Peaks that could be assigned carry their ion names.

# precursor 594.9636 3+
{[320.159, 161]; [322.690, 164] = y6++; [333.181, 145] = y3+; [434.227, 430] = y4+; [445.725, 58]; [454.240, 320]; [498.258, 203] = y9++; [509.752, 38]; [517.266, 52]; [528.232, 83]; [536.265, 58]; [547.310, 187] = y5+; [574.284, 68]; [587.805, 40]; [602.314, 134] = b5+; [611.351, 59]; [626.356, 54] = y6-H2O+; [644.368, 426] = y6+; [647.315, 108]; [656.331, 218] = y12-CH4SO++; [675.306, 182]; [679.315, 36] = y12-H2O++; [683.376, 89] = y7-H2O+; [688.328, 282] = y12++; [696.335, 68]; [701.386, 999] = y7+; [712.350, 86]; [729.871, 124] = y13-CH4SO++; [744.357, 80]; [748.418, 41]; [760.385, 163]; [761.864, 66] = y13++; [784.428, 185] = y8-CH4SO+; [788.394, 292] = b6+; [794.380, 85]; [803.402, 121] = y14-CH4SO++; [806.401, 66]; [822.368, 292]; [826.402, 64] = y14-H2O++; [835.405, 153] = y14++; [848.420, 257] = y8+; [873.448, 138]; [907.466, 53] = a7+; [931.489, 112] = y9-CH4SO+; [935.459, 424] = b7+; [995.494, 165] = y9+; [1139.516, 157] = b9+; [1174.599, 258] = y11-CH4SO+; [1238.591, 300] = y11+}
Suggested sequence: IFFHGWFM[Oxidation]GPLTEGK (confident)
Modifications: oxidation on M8
Molecular formula: C87H119N19O20S
Theoretical neutral mass: 1781.8599 Da
Observed mass: 1781.869 Da
Order not fixed by the main ion series: E13-K15

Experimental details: This one is from Arabidopsis thaliana. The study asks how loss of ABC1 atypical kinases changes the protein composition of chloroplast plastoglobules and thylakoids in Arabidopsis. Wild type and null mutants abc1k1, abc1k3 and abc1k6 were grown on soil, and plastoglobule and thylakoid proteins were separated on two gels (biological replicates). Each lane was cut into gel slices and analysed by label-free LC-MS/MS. Recorded for this sample: strain: Col-0; time: 2.5 weeks growth; medium: soil, 16 hour photoperiod. The proteins were cleaved with trypsin. The measurements were made on Q Exactive.